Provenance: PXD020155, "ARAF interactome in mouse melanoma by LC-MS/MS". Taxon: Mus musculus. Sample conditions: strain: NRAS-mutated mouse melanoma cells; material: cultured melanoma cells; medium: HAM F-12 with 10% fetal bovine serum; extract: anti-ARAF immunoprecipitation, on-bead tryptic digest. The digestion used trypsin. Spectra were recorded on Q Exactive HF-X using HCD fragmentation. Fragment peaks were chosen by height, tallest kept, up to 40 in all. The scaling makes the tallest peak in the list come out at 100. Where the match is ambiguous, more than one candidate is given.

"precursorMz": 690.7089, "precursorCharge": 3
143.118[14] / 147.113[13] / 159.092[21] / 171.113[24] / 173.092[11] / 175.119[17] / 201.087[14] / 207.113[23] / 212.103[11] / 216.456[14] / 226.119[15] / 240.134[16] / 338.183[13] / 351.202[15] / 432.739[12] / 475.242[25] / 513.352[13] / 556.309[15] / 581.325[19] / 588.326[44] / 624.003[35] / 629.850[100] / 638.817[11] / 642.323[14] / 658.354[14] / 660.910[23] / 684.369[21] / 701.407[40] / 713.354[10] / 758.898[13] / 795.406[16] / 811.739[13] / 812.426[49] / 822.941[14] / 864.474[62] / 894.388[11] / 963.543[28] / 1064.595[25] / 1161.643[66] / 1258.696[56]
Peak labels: 175.119: y1+ +R | 338.183: y2+ +Y | 475.242: y3+ +H | 588.326: y4+ +L | 701.407: y5+ +L | 864.474: y6+ +Y | 432.739: y6++ | 963.543: y7+ +V | 1064.595: y8+ +T | 1161.643: y9+ +P | 581.325: y9++ | 1258.696: y10+ +P | 629.850: y10++ | 171.113: b2+ +VA | 556.309: b5+ +EKQ | 684.369: b6+ +Q | 812.426: b7+ +Q | 795.406: b7-NH3+ | 143.118: a2+ | 173.092: AE-CO internal | 201.087: AE internal | 226.119: QP internal
Best hit: VAEKQQQPPTVYLLHYR, firm
Molecular formula: C95H148N26O26
Calculated mass: 2069.1058 Da
Share of listed intensity explained: 71%
Protein: Calcineurin-binding protein cabin-1 (Cabin1, G3X8Q1)
Location: 1215-1231
Measured neutral mass: 2069.105 Da
Order not shown by the fragments: V1-A2, E3-Q5